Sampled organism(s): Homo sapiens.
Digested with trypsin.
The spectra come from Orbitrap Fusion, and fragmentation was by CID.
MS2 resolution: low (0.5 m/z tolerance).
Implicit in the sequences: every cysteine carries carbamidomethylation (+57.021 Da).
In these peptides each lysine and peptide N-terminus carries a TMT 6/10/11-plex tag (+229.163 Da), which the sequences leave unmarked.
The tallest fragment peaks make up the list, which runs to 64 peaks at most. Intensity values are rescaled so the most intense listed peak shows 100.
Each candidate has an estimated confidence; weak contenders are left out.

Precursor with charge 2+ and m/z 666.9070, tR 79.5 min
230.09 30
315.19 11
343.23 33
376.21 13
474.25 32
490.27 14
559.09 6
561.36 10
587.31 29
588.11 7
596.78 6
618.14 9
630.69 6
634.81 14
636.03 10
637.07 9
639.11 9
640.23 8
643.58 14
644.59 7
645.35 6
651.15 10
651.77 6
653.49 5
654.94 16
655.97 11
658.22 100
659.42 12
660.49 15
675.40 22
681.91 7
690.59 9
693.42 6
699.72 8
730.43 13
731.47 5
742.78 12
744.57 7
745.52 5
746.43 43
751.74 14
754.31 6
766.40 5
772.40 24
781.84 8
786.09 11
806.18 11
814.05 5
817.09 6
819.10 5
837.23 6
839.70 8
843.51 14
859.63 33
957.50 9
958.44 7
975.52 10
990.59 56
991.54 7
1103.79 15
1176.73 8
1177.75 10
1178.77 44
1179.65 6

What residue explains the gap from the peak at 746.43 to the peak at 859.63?
The step is 113.20; leucine or isoleucine (L/I) has residue mass 113.08 and matches it.

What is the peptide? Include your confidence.
  IMIANANK, probability 0.99

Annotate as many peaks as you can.
376.21 (y1); 490.27 (y2); 561.36 (y3); 675.40 (y4); 746.43 (y5); 859.63 (y6); 990.59 (y7); 343.23 (b1); 474.25 (b2); 587.31 (b3); 772.40 (b5); 843.51 (b6); 957.50 (b7); 754.31 (b5-H2O); 315.19 (a1); 658.22 (precursor-H2O++); 958.44 (b7 13C); 991.54 (y7 13C)

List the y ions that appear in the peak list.
y1, y2, y3, y4, y5, y6 and y7.

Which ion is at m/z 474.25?
Assignment for m/z 474.25: b2, i.e. the first 2 residues (IM), charge 1+.